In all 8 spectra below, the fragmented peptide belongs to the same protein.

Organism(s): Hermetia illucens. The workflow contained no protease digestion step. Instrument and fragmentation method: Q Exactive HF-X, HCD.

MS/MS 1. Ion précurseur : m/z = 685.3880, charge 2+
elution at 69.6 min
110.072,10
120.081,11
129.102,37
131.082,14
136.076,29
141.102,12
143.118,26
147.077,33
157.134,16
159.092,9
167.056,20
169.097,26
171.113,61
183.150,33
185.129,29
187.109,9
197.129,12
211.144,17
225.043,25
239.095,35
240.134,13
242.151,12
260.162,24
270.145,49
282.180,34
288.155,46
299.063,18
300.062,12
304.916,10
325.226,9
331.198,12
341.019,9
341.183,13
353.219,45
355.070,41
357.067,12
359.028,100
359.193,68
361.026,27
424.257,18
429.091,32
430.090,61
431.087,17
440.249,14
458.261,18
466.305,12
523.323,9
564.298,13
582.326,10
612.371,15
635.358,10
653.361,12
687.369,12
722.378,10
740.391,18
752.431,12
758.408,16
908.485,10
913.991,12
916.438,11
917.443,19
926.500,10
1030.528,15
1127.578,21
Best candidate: SSLAVGTAAPALALGA
Match confidence: confident
Marked peaks: 147.077 [y2], 240.134 [int AAP], 242.151 [y3-18], 260.162 [y3], 270.145 [b3-18], 282.180 [int PAL], 288.155 [b3], 331.198 [y4], 341.183 [b4-18], 353.219 [int APAL], 359.193 [b4], 440.249 [b5-18], 458.261 [b5], 466.305 [int PALAL], 523.323 [int PALALG], 612.371 [y7], 687.369 [b8], 740.391 [b9-18], 758.408 [b9], 908.485 [b11-18], 926.500 [b11]

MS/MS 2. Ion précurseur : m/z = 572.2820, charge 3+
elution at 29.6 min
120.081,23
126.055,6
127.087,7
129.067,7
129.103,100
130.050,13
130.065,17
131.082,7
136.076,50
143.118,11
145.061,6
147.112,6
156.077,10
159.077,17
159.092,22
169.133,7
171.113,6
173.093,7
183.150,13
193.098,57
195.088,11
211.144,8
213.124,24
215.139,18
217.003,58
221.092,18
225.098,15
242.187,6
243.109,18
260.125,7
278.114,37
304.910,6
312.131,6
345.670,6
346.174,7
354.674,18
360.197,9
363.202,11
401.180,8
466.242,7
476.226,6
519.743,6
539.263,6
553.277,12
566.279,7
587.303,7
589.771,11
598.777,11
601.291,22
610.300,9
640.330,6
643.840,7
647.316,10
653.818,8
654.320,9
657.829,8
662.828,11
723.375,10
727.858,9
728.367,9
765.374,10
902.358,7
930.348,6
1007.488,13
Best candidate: GYGLKSASWGHGIASHS
Match confidence: confident
Marked peaks: 131.082 [int SA-28], 136.076 [imm Y], 143.118 [int GL-28], 159.077 [int SA], 159.092 [imm W], 171.113 [int GL], 193.098 [a2], 195.088 [int GH], 221.092 [b2], 225.098 [y2-18], 242.187 [int LK], 243.109 [y2], 278.114 [b3], 312.131 [y3-18], 345.670 [y7-18(2+)], 354.674 [y7(2+)], 401.180 [y4], 476.226 [y9(2+)], 519.743 [y10(2+)], 553.277 [y6-18], 566.279 [p-18(3+)], 589.771 [y12-18(2+)], 598.777 [y12(2+)], 601.291 [b12(2+)], 653.818 [y13-18(2+)], 654.320 [y13-17(2+)], 657.829 [b13(2+)], 662.828 [y13(2+)], 727.858 [b15-18(2+)], 765.374 [y8], 1007.488 [b10]

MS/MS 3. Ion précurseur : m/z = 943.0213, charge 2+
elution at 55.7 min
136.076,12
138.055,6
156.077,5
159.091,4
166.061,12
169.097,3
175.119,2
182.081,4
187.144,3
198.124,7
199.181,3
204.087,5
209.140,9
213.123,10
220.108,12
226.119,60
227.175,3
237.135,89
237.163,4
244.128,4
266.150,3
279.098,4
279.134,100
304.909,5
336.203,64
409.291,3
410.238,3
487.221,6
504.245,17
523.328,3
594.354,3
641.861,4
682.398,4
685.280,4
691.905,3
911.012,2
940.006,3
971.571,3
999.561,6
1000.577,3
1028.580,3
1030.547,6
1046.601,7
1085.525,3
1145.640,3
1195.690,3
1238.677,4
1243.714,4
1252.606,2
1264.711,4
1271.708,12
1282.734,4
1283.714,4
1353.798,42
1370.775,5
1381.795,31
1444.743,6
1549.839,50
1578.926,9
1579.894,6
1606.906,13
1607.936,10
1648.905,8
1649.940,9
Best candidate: VHVPVDRPVPVSVPQPY
Match confidence: confident
Marked peaks: 136.076 [imm Y], 182.081 [y1], 198.124 [int PQ-28], 209.140 [a2], 226.119 [int PQ], 237.135 [b2], 279.134 [y2], 336.203 [b3], 487.221 [y4-17], 504.245 [y4], 641.861 [b12(2+)], 682.398 [b13-18(2+)], 1195.690 [b11], 1264.711 [b12-18], 1282.734 [b12], 1353.798 [a13], 1381.795 [b13], 1549.839 [y14], 1606.906 [b15], 1648.905 [y15]

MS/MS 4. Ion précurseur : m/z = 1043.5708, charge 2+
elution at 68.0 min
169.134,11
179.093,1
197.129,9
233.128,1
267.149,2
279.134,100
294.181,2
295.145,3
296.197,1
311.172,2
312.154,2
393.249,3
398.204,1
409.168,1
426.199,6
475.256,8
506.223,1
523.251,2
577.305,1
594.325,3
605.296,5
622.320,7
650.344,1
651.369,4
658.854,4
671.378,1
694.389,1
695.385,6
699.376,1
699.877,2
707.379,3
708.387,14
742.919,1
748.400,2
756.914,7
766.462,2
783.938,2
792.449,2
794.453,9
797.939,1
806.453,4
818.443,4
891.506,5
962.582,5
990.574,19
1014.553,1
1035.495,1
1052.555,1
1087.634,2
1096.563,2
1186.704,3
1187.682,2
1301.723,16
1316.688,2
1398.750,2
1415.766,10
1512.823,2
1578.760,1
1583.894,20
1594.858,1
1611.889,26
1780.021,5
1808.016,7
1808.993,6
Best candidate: VPVENRVPVPVDNPVPVPY
Match confidence: confident
Marked peaks: 169.134 [a2], 197.129 [b2], 279.134 [y2], 294.181 [int PVP], 296.197 [b3], 311.172 [int NPV], 312.154 [int PVD], 393.249 [int VPVP], 426.199 [int PVDN], 475.256 [y4], 523.251 [int PVDNP], 622.320 [int PVPVDN], 651.369 [b12(2+)], 671.378 [y6], 695.385 [b6], 699.376 [b13-18(2+)], 699.877 [b13-17(2+)], 708.387 [b13(2+)], 748.400 [b14-17(2+)], 756.914 [b14(2+)], 766.462 [a7], 794.453 [b7], 797.939 [b15-17(2+)], 806.453 [b15(2+)], 891.506 [b8], 962.582 [a9], 990.574 [b9], 1087.634 [b10], 1096.563 [y10], 1186.704 [b11], 1301.723 [b12], 1398.750 [b13-17], 1415.766 [b13], 1512.823 [b14], 1583.894 [a15], 1594.858 [b15-17], 1611.889 [b15], 1780.021 [a17], 1808.016 [b17]

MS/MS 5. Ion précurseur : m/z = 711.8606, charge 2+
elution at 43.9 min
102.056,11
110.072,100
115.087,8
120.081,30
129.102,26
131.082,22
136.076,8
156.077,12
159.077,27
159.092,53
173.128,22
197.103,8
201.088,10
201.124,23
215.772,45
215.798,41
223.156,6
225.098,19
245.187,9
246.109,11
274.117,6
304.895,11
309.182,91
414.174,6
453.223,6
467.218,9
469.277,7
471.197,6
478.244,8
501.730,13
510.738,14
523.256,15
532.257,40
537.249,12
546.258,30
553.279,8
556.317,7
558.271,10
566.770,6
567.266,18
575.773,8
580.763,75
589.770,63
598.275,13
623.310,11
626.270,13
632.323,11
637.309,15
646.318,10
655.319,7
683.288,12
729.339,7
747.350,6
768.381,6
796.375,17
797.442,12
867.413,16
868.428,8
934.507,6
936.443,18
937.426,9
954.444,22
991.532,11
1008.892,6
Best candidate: SASWGHGIASHSLI
Match confidence: confident
Marked peaks: 110.072 [imm H], 131.082 [a2], 159.077 [b2], 159.092 [imm W], 173.128 [int SL-28], 197.103 [int SH-28], 201.124 [int SL], 225.098 [int SH], 245.187 [y2], 246.109 [b3], 274.117 [int SW], 414.174 [b4-18], 469.277 [y4], 471.197 [b5-18], 537.249 [b11-18(2+)], 546.258 [b11(2+)], 556.317 [y5], 580.763 [b12-18(2+)], 589.770 [b12(2+)], 598.275 [a6], 626.270 [b6], 637.309 [b13-18(2+)], 646.318 [b13(2+)], 683.288 [b7], 768.381 [a8], 796.375 [b8], 867.413 [b9], 934.507 [y9], 936.443 [b10-18], 954.444 [b10], 991.532 [y10]

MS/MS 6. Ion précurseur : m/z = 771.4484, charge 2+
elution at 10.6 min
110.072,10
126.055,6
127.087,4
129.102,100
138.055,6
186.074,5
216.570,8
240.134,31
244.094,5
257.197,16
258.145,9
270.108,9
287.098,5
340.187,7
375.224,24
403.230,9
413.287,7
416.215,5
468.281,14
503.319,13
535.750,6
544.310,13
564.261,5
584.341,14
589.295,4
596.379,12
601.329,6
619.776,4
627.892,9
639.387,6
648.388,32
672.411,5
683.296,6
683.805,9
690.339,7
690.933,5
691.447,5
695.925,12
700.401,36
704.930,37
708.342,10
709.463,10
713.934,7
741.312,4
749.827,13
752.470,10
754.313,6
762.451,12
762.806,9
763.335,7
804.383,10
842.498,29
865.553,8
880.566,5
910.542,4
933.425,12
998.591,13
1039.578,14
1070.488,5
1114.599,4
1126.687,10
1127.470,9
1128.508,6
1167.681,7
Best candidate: ASEKKGVPLEKKLD
Match confidence: confident
Marked peaks: 240.134 [int EK-18], 257.197 [int KK], 258.145 [int EK], 270.108 [b3-18], 340.187 [int PLE], 375.224 [y3], 413.287 [int KKGV], 416.215 [b4], 468.281 [int PLEK], 503.319 [y4], 544.310 [b5], 584.341 [b11(2+)], 596.379 [int PLEKK], 601.329 [b6], 627.892 [y11(2+)], 639.387 [b12-18(2+)], 648.388 [b12(2+)], 695.925 [b13-18(2+)], 700.401 [b7], 704.930 [b13(2+)], 709.463 [int PLEKKL], 762.451 [p-18(2+)], 842.498 [y7], 910.542 [b9], 998.591 [y9], 1039.578 [b10], 1126.687 [y10], 1167.681 [b11]

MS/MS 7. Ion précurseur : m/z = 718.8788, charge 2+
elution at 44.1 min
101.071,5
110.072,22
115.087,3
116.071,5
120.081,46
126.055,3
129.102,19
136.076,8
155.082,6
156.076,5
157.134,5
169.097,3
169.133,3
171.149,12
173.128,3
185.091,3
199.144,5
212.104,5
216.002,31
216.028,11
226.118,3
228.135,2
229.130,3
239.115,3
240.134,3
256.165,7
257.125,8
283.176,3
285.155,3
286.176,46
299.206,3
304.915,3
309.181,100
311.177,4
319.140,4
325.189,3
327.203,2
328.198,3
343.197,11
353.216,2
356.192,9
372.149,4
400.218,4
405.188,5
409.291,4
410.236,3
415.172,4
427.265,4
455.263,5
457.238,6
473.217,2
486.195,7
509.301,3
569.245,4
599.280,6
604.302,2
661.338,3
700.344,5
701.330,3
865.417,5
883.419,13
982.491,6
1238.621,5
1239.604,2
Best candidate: VVGAGAVGGAVLGGHTD
Match confidence: confident
Marked peaks: 110.072 [imm H], 171.149 [a2], 199.144 [b2], 256.165 [b3], 299.206 [a4], 327.203 [b4], 372.149 [y3], 427.265 [a6], 455.263 [b6], 486.195 [y5], 599.280 [y6], 865.417 [y10-18], 883.419 [y10], 982.491 [y11], 1238.621 [y15]

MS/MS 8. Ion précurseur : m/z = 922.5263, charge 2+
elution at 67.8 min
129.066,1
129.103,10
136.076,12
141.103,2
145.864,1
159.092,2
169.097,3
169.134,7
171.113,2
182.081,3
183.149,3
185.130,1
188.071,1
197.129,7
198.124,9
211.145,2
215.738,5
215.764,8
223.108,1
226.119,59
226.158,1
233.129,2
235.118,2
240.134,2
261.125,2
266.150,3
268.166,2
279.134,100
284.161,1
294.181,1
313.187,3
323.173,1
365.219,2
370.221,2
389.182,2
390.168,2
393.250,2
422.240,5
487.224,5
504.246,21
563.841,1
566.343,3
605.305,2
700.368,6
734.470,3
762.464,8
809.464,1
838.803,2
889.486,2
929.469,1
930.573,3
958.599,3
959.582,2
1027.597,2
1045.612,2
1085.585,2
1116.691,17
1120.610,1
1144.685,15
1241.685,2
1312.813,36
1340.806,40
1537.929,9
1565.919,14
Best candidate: VNRPVPVPVSVPVPQPY
Match confidence: confident
Marked peaks: 136.076 [imm Y], 169.134 [int PV-28], 182.081 [y1], 197.129 [int PV], 198.124 [int PQ-28], 226.119 [int PQ], 261.125 [y2-18], 266.150 [int PVS-18], 279.134 [y2], 284.161 [int PVS], 294.181 [int PVP], 323.173 [int PQP], 370.221 [b3], 389.182 [y3-18], 390.168 [y3-17], 393.250 [int PVPV], 422.240 [int PVPQ], 487.224 [y4-17], 504.246 [y4], 563.841 [b11-18(2+)], 566.343 [b5], 700.368 [y6], 734.470 [a7], 762.464 [b7], 1027.597 [b10-18], 1045.612 [b10], 1116.691 [a11], 1144.685 [b11], 1312.813 [a13], 1340.806 [b13], 1537.929 [a15], 1565.919 [b15]

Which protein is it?
Uncharacterized protein (HERILL_LOCUS8358, A0A7R8URQ8).

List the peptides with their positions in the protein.
ASEKKGVPLEKKLD (17-30), VVGAGAVGGAVLGGHTD (181-197), VNRPVPVPVSVPVPQPY (222-238), VHVPVDRPVPVSVPQPY (338-354), VPVENRVPVPVDNPVPVPY (428-446), SSLAVGTAAPALALGA (546-561), GYGLKSASWGHGIASHS (592-608), SASWGHGIASHSLI (597-610).

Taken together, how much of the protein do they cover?
Covered: 119 of 613 residues = 19%.